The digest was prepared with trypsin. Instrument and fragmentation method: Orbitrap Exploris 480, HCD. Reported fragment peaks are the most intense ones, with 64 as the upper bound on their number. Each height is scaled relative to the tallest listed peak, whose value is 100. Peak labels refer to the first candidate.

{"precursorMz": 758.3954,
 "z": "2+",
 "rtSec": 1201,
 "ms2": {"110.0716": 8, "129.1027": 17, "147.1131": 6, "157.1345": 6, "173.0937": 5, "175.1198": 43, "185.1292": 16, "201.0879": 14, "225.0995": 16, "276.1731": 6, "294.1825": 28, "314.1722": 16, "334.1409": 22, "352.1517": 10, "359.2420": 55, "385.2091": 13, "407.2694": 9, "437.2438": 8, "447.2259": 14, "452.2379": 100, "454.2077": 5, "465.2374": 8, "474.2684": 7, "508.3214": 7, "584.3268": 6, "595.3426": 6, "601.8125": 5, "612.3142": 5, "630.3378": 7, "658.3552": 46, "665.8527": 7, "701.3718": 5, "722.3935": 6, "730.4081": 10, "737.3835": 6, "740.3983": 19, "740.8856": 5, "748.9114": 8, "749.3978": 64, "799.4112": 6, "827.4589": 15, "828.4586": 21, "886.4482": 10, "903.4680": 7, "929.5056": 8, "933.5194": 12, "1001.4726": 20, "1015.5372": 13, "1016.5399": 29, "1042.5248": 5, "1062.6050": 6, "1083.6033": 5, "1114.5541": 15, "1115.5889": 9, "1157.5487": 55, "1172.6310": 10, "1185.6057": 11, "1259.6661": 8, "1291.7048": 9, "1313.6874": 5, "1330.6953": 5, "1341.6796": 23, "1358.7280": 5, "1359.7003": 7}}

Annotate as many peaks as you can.
175.1198 → y1 +R
359.2420 → y3 +LA
474.2684 → y4 +D
903.4680 → y8
452.2379 → y8²⁺
601.8125 → y11²⁺ +ALD
658.3552 → y12²⁺ +L
201.0879 → b2 +AE
314.1722 → b3 +L
385.2091 → b4 +A
1042.5248 → b10
1157.5487 → b11 +D
1341.6796 → b13 +LA
799.4112 → y7-NH3
886.4482 → y8-NH3
1001.4726 → y9-NH3
1114.5541 → y10-NH3
173.0937 → a2
157.1345 → int(LA-CO)
185.1292 → int(LA)

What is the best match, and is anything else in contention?
AELALDSGREDLAR 0.99